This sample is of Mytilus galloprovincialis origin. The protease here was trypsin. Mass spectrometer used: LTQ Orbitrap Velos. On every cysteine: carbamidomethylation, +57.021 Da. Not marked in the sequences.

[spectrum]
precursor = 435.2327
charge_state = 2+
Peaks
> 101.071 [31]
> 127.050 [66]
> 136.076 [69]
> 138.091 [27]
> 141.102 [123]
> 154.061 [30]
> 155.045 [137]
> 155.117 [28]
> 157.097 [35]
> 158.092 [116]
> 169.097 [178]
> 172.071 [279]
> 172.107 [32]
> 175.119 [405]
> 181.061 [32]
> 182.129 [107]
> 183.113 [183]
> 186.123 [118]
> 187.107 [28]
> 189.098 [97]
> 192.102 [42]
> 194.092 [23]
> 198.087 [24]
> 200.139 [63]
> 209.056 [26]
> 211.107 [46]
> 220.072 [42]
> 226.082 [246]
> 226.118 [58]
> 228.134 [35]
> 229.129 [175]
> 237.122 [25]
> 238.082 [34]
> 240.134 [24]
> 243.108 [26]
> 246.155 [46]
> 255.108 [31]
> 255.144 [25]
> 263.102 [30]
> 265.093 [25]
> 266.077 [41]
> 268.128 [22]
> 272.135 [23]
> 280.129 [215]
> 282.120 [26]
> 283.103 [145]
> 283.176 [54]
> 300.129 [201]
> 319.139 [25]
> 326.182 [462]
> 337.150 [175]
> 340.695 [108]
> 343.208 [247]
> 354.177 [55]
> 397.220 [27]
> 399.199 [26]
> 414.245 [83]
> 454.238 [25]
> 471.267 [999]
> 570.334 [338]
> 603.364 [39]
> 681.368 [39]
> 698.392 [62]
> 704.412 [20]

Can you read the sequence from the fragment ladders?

The 2+ precursor ion, m/z 435.2327, has neutral mass 868.451 Da.

y series, C-terminal end first, starting from the mass of water plus a proton (19.018):
y1 175.119: +156.101 = R
y2 246.155: +71.036 = A
y3 343.208: +97.053 = P
y4 414.245: +71.037 = A
y5 471.267: +57.022 = G
y6 570.334: +99.067 = V
y7 698.392: +128.058 = Q
The whole peptide (MH+) lies 171.07 above the last y ion, matching a gap that fits G + N (order open)

b series, read from the N-terminus, beginning at a proton (1.007):
b2 172.071: +171.064 = a gap that fits G + N (order open)
b3 300.129: +128.058 = Q
b4 399.199: +99.070 = V

These singly charged ions give only part of the sequence: <gap 171.064>QVGAPAR.

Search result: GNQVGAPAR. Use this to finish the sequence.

171.064 Da is GN, whose residues add up to 171.064.
The whole peptide comes to 868.452 Da, against 868.451 measured.

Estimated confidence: 0.99
Labelled peaks:
immonium Q	101.071
int AP-CO	141.102
b2-H2O	154.061
b2-NH3	155.045
int VG	157.097
y1-NH3	158.092
int AP	169.097
b2	172.071
y1	175.119
int QV-CO	200.139
int GAP	226.118
int QV	228.134
y2-NH3	229.129
int APA	240.134
int NQ	243.108
y2	246.155
a3	272.135
b3-H2O	282.120
b3-NH3	283.103
b3	300.129
y3-NH3	326.182
y3	343.208
y4-NH3	397.220
b4	399.199
y4	414.245
y5-NH3	454.238
y5	471.267
y6	570.334
y7-NH3	681.368
y7	698.392